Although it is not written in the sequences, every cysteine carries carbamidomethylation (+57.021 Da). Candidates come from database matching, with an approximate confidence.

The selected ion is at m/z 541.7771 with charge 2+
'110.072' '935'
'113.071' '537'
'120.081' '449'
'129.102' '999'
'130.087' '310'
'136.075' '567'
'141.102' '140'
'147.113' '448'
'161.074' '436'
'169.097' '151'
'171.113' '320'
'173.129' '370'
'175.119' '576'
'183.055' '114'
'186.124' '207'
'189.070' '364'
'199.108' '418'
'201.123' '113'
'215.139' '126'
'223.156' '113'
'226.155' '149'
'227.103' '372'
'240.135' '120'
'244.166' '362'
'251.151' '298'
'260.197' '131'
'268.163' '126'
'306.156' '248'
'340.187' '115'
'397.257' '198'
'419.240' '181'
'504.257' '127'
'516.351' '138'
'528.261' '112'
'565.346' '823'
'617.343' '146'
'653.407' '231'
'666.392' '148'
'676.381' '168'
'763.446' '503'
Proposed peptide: GMMPTPAHLK
Probability correct: 0.99
Could also be: none found
Molecular formula: C47H79N13O12S2; Mass error: -1.5 ppm; Share of listed intensity explained: 48%; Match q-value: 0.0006; Protein: Probable serine hydrolase (LOC118269077, A0A2H1W9W4); Residues: 210-219; Species: Spodoptera frugiperda
Fragment assignments:
* 129.102 = y_1-H2O
* 110.072 = imm(H)
* 565.346 = y_5
* 763.446 = y_7
* 147.113 = y_1
* 161.074 = a_2
* 189.070 = b_2
* 130.087 = y_1-NH3
* 306.156 = internal-PAH
* 397.257 = y_3
* 419.240 = internal-PAHL
* 666.392 = y_6
* 617.343 = internal-PTPAHL
* 260.197 = y_2
* 504.257 = y_9-H2O(2+)

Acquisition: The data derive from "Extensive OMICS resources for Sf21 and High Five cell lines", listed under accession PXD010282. Species in the dataset: Spodoptera frugiperda and Trichoplusia ni. The sample was digested using trypsin. Processing: isotope clusters collapsed and converted to charge 1; other peaks left as measured.